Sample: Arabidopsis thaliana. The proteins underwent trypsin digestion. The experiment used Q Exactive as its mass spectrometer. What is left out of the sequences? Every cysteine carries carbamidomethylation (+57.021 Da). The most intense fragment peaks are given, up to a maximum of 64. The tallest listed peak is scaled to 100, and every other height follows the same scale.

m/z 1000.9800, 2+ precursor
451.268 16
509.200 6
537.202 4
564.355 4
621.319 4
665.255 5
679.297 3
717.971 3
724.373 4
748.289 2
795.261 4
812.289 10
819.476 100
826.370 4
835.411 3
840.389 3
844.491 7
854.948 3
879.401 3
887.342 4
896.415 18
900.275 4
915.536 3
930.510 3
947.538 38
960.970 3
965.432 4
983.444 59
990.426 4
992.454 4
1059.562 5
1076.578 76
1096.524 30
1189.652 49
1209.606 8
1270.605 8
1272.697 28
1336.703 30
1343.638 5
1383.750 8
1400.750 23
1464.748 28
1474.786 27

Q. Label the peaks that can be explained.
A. y3 (451.268), y4 (564.355), y7 (819.476), y8 (947.538), y9 (1076.578), y10 (1189.652), y11 (1336.703), y12 (1464.748), b5 (537.202), b6 (665.255), b7 (812.289), y8-NH3 (930.510), y9-NH3 (1059.562), y11-CH4SO (1272.697), y12-CH4SO (1400.750), y12-NH3 2+ (724.373), b7-CH4SO (748.289), b7-NH3 (795.261), b9-CH4SO (990.426), a5 (509.200), parent-NH3 2+ (992.454)

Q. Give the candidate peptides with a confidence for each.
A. NDSGYQM(+15.99)IEQPGTIYLR, probability 99%

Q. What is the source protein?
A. Protein Ycf2 (ycf2-A, P56786), residues 1562 to 1578 (not unique: other genes encoding it, 1).